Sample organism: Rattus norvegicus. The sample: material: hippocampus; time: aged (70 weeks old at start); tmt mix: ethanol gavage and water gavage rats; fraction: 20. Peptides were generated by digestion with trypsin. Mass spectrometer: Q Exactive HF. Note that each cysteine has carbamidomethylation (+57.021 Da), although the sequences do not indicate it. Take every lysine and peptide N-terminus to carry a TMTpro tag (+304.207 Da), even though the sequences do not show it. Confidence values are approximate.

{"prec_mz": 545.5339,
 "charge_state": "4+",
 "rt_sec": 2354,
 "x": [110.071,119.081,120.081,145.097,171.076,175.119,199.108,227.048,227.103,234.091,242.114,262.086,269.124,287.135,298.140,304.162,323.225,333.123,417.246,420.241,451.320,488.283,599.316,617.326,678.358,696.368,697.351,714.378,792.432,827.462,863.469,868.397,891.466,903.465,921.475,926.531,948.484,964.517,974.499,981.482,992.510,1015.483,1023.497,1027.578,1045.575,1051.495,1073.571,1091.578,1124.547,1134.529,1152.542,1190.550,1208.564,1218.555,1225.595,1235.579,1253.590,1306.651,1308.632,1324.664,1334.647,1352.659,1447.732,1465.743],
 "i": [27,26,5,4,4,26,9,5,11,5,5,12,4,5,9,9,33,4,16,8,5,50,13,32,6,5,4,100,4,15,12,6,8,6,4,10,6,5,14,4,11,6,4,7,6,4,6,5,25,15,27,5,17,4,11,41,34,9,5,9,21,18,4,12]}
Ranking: {"TCAYTNHTVLPEALER": "confident"}
Modifications: only the fixed ones
Elemental formula: C88[13C]7H152N24[15N]2O30S
Calculated mass: 2178.1064 Da
Precursor mass error: +0.0 ppm
Cleavages seen: 10 of 15
Measured neutral mass: 2178.106 Da
Fragment ions: immonium H (110.071), y1 (175.119), internal PE-CO (199.108), internal PE (227.103), y2-NH3 (287.135), internal PEA (298.140), y2 (304.162), y3 (417.246), y4 (488.283), y5-H2O (599.316), y5 (617.326), y6-H2O (696.368), y6-NH3 (697.351), y6 (714.378), y7 (827.462), y8 (926.531), b6 (1015.483), y9 (1027.578), a7 (1124.547), b7-H2O (1134.529), b7 (1152.542), a8 (1225.595), b8-H2O (1235.579), b8 (1253.590), a9 (1324.664), b9-H2O (1334.647), b9 (1352.659), b10-H2O (1447.732), b10 (1465.743)